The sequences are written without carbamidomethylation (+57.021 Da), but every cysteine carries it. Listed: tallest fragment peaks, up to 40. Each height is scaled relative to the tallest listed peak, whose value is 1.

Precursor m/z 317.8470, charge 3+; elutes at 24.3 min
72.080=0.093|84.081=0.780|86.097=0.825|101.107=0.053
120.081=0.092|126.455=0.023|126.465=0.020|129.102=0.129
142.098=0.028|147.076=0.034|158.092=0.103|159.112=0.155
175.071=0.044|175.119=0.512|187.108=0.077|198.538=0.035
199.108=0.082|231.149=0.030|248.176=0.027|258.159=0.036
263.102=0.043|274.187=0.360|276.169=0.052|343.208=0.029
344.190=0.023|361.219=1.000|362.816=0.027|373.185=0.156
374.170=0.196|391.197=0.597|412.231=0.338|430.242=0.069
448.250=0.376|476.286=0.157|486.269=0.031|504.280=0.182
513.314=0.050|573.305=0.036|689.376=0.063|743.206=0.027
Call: KFDLSSVR, 0.99
Modifications: none
Monoisotopic mass: 950.5185 Da
Error: +0.7 ppm
Explained intensity: 88%
Backbone bonds with an ion: 6 of 7
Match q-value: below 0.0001
Protein's organism: Sordaria macrospora
Observed mass: 950.519 Da
Fragment assignments: y1 (175.119); y2 (274.187); y3 (361.219); y4 (448.250); b2 (276.169); b3 (391.197); b4 (504.280); y1-NH3 (158.092); y3-H2O (343.208); y3-NH3 (344.190); y4-H2O (430.242); b2-H2O (258.159); b3-H2O (373.185); b3-NH3 (374.170); b4-H2O (486.269); b5-H2O (573.305); a1 (101.107); a2 (248.176); a4 (476.286); int SS-CO (147.076); int SV-CO (159.112); int SS (175.071); int SV (187.108); int FD (263.102); imm V (72.080); imm K-NH3 (84.081); imm L/I (86.097); imm F (120.081)

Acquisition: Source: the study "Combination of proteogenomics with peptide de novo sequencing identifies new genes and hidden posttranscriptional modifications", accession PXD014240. Biological source: Sordaria macrospora. Experimental condition: strain: R19027 (wild type); genotype: wild type; genome: PRJNA391581; material: mycelium; time: 7 days; medium: BMM liquid medium; method: trypsin digestion, pH 8. Protein cleavage by trypsin.